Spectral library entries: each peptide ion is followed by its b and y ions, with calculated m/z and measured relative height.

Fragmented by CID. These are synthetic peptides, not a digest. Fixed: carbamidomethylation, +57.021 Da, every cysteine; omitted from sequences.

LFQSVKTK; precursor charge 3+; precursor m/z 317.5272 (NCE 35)
(147.113, 11) <y1>
(188.631, 2) <y3++>
(248.160, 1) <y2>
(261.160, 10) <b2>
(281.682, 3) <y5++>
(345.711, 34) <y6++>
(376.255, 11) <y3>
(389.218, 5) <b3>
(402.734, 3) <b7++>
(419.245, 100) <y7++>
(476.250, 2) <b4>
(562.356, 6) <y5>

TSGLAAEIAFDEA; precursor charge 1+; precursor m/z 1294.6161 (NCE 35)
(501.267, 2) <b6>
(630.309, 8) <b7>
(665.314, 8) <y6>
(743.393, 33) <b8>
(794.357, 6) <y7>
(814.430, 33) <b9>
(865.394, 4) <y8>
(936.431, 2) <y9>
(961.499, 42) <b10>
(1049.515, 2) <y10>
(1076.526, 49) <b11>
(1106.536, 7) <y11>
(1193.568, 1) <y12>
(1205.568, 100) <b12>

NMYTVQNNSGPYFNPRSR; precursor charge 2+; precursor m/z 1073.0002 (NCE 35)
(409.154, 86) <b3>
(510.202, 43) <b4>
(515.305, 100) <y4>
(547.281, 14) <y9++>
(590.797, 86) <y10++>
(609.270, 29) <b5>
(629.348, 43) <y5>
(647.818, 29) <y11++>
(704.839, 29) <y12++>
(737.329, 14) <b6>
(768.869, 29) <y13++>
(776.416, 29) <y6>
(818.403, 57) <y14++>
(851.372, 14) <b7>
(868.927, 100) <y15++>
(939.480, 14) <y7>
(942.428, 43) <b16++>
(950.458, 100) <y16++>
(965.415, 29) <b8>
(1015.979, 71) <y17++>
(1036.532, 71) <y8>
(1052.447, 71) <b9>
(1093.554, 71) <y9>
(1180.586, 57) <y10>
(1294.629, 29) <y11>
(1408.672, 14) <y12>
(1536.730, 14) <y13>
(1630.695, 14) <b14>
(1883.849, 43) <b16>
(1970.881, 29) <b17>

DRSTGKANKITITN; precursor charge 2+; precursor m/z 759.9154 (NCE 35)
(234.108, 4) <y2>
(272.135, 2) <b2>
(347.193, 2) <y3>
(359.167, 2) <b3>
(402.235, 4) <y7++>
(415.709, 2) <b8++>
(448.240, 4) <y4>
(460.215, 3) <b4>
(479.757, 10) <b9++>
(501.801, 3) <y9++>
(517.237, 3) <b5>
(530.311, 7) <y10++>
(536.299, 18) <b10++>
(561.324, 4) <y5>
(580.835, 4) <y11++>
(586.823, 23) <b11++>
(624.351, 5) <y12++>
(643.365, 83) <b12++>
(645.331, 29) <b6>
(689.419, 7) <y6>
(693.889, 100) <b13++>
(702.402, 92) <y13++>
(716.369, 15) <b7>
(803.462, 4) <y7>
(830.411, 8) <b8>
(874.499, 5) <y8>
(958.506, 19) <b9>
(1002.594, 3) <y9>
(1059.616, 3) <y10>
(1071.591, 31) <b10>
(1160.663, 2) <y11>
(1172.638, 6) <b11>
(1247.695, 5) <y12>
(1285.722, 3) <b12>

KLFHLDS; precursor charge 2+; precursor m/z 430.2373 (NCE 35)
(221.077, 15) <y2>
(242.186, 27) <b2>
(309.648, 2) <y5++>
(320.202, 9) <b5++>
(334.161, 52) <y3>
(366.190, 11) <y6++>
(377.716, 100) <b6++>
(389.255, 8) <b3>
(471.220, 22) <y4>
(526.314, 10) <b4>
(618.288, 10) <y5>
(639.398, 24) <b5>
(731.372, 15) <y6>
(754.425, 2) <b6>

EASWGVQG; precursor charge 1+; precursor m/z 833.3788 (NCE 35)
(303.166, 5) <y3>
(360.188, 8) <y4>
(474.198, 8) <b4>
(531.220, 10) <b5>
(546.267, 45) <y5>
(630.288, 100) <b6>
(633.299, 38) <y6>
(704.336, 3) <y7>
(758.347, 70) <b7>

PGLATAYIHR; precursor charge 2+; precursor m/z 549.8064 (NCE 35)
(155.081, 2) <b2>
(175.119, 25) <y1>
(268.166, 47) <b3>
(312.178, 29) <y2>
(330.185, 4) <y5++>
(339.203, 35) <b4>
(380.709, 8) <y6++>
(416.227, 16) <y7++>
(425.262, 40) <y3>
(440.250, 13) <b5>
(462.751, 3) <b9++>
(472.769, 47) <y8++>
(501.280, 43) <y9++>
(511.287, 28) <b6>
(588.325, 71) <y4>
(659.362, 75) <y5>
(674.351, 18) <b7>
(760.410, 100) <y6>
(787.435, 11) <b8>
(831.447, 63) <y7>
(924.494, 26) <b9>
(944.531, 11) <y8>
(1001.553, 13) <y9>

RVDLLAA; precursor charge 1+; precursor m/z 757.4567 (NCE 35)
(256.177, 7) <b2>
(274.176, 2) <y3>
(371.204, 100) <b3>
(387.260, 6) <y4>
(484.288, 36) <b4>
(502.287, 4) <y5>
(597.372, 36) <b5>
(601.356, 2) <y6>
(668.409, 84) <b6>

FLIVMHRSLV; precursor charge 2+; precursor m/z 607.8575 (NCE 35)
(261.160, 3) <b2>
(374.244, 2) <b3>
(421.239, 1) <y7++>
(473.312, 100) <b4>
(474.303, 4) <y4>
(477.781, 2) <y8++>
(492.776, 2) <b8++>
(549.318, 7) <b9++>
(742.403, 4) <y6>
(841.471, 2) <y7>

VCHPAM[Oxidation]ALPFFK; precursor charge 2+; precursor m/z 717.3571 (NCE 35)
(260.106, 6) <b2>
(294.181, 4) <y2>
(392.167, 3) <b7++>
(397.165, 34) <b3>
(441.250, 2) <y3>
(497.236, 2) <b9++>
(519.278, 11) <y9++>
(538.302, 53) <y4>
(565.255, 3) <b5>
(570.770, 3) <b10++>
(587.807, 82) <y10++>
(644.304, 6) <b11++>
(651.386, 7) <y5>
(667.823, 12) <y11++>
(722.424, 2) <y6>
(783.328, 4) <b7>
(869.459, 4) <y7>
(896.412, 48) <b8>
(940.496, 11) <y8>
(993.464, 2) <b9>
(1037.549, 100) <y9>
(1140.533, 8) <b10>
(1174.608, 18) <y10>
(1287.601, 7) <b11>